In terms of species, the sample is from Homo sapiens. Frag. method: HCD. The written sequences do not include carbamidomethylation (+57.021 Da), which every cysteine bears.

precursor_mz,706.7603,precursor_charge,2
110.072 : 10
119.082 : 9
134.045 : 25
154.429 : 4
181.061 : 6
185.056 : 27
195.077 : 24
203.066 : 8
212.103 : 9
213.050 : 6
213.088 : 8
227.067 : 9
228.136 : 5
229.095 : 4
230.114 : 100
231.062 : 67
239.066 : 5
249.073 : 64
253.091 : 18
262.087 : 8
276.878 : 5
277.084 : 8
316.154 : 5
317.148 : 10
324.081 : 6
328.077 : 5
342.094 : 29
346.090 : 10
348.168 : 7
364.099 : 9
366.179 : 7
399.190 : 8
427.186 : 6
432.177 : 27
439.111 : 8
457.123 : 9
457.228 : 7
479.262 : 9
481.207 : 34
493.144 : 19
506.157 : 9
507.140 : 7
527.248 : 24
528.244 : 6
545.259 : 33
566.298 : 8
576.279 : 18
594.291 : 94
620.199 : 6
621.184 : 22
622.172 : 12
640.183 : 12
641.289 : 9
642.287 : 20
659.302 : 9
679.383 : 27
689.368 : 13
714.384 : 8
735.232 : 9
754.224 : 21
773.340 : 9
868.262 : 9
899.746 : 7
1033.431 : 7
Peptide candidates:
1. TQSDLNNM(+15.99)EDDD (99%)
Elemental formula: C52H81N15O29S
Calculated monoisotopic mass: 1411.5045 Da
Mass error: +1.1 ppm
Bond coverage: 10 of 11
Protein: Ran-binding protein 6 (RANBP6, O60518)
Order not shown by the fragments: T1-Q2
Peak assignments: 134.05 (y1) | 185.06 (internal SD-H2O) | 203.07 (internal SD) | 212.10 (b2-H2O) | 213.09 (b2-NH3) | 228.14 (internal LN) | 229.10 (internal NN) | 230.11 (b2) | 231.06 (y2-H2O) | 249.07 (y2) | 262.09 (internal NM(+15.99)) | 277.08 (internal M(+15.99)E) | 316.15 (internal SDL) | 317.15 (b3) | 346.09 (y3-H2O) | 364.10 (y3) | 432.18 (b4) | 493.14 (y4) | 506.16 (internal NM(+15.99)ED) | 507.14 (internal M(+15.99)EDD) | 527.25 (b5-H2O) | 545.26 (b5) | 622.17 (y5-H2O) | 640.18 (y5) | 641.29 (b6-H2O) | 659.30 (b6) | 754.22 (y6) | 773.34 (b7) | 868.26 (y7)